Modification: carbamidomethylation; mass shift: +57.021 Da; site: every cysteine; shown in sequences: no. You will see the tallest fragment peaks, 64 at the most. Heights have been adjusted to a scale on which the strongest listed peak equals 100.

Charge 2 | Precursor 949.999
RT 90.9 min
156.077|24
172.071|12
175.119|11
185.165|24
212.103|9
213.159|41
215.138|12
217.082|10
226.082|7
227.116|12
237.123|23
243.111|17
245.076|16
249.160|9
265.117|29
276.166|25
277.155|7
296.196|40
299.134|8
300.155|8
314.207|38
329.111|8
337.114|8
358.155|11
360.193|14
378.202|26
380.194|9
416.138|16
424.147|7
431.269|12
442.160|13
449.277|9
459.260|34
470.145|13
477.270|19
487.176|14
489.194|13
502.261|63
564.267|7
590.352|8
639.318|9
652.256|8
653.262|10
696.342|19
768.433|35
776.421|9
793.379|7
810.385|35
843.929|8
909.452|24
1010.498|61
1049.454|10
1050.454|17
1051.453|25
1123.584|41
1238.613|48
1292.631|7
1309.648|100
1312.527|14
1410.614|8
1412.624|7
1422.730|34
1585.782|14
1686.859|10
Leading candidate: VLTYIADITVNGHPETR (99%)
Modifications: none
Elemental formula: C84H135N23O27
Intensity explained: 69%
Bonds covered: 14 of 16
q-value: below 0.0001
From protein: Pyruvate carboxylase (pyc, Q5LU87)
Location: 470-486
Organism: Ruegeria pomeroyi
Order taken from the database: V1-L2, P14-E15
Fragment assignments: 175.119 [y(1)] | 276.166 [y(2)] | 502.261 [y(4)] | 639.318 [y(5)] | 696.342 [y(6)] | 810.385 [y(7)] | 909.452 [y(8)] | 1010.498 [y(9)] | 1123.584 [y(10)] | 1238.613 [y(11)] | 1309.648 [y(12)] | 1422.730 [y(13)] | 1585.782 [y(14)] | 843.929 [y(15)++] | 213.159 [b(2)] | 314.207 [b(3)] | 477.270 [b(4)] | 590.352 [b(5)] | 776.421 [b(7)] | 1292.631 [y(12)-NH3] | 296.196 [b(3)-H2O] | 459.260 [b(4)-H2O] | 185.165 [a(2)] | 449.277 [a(4)] | 172.071 [internal NG] | 215.138 [internal LT] | 237.123 [internal TY-CO] | 249.160 [internal YI-CO] | 265.117 [internal TY] | 277.155 [internal YI] | 300.155 [internal IAD] | 360.193 [internal LTY-H2O] | 378.202 [internal LTY]

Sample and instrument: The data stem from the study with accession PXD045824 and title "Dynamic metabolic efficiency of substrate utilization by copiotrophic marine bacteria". Organisms in this study: Alteromonas macleodii and Ruegeria pomeroyi DSS-3. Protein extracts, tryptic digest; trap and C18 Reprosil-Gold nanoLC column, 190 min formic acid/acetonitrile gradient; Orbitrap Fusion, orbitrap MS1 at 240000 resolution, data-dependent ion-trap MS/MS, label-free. Sample conditions: strain: DSS-3; material: cells; medium: acetate. The digest was prepared with trypsin. Mass spectrometer used: Orbitrap Fusion.